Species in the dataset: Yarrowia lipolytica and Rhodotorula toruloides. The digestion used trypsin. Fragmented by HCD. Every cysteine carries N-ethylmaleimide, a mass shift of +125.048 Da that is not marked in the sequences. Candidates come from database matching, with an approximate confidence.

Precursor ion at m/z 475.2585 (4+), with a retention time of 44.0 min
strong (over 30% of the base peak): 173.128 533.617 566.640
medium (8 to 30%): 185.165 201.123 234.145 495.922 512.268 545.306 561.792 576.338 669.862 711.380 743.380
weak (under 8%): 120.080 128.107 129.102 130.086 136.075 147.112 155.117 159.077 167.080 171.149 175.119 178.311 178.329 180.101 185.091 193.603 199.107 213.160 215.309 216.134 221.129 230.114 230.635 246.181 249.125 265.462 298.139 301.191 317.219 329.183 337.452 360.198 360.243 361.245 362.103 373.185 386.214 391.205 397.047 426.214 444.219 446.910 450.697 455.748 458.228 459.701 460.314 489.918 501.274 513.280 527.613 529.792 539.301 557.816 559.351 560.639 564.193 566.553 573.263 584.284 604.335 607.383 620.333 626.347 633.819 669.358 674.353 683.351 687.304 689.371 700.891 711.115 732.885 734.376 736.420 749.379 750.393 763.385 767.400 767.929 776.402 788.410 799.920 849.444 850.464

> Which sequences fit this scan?
SIVLM[Oxidation]SHLGRPN[Deamidated]GSVVSK, 98%

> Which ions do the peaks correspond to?
y16^3 at 566.640, a2 at 173.128, y15^3 at 533.617, y13^2 at 669.862, y14^2 at 743.380, y6 at 576.338, b2 at 201.123, y14^3 at 495.922, y14-64^2 at 711.380, internal IV-28 at 185.165, y2 at 234.145, y12^2 at 626.347, y1 at 147.112, y1-18 at 129.102, y15^2 at 799.920, internal IV at 213.160, y10^2 at 501.274, y11^2 at 557.816, y1-17 at 130.086, y13^3 at 446.910, internal VLM[Oxidation] at 360.198, b11^2 at 604.335, y14-18^2 at 734.376, y8 at 788.410, y2-18 at 216.134, internal GRPN[Deamidated] at 426.214

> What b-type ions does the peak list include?
b2 and b11.

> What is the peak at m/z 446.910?
Ion: y13^3. m/z: 446.910. Corresponds to the last 13 residues (SHLGRPNGSVVSK), charge 3+.

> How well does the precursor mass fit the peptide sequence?
The m/z calculates to 475.2596, so the error is -2.2 ppm.

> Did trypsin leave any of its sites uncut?
None.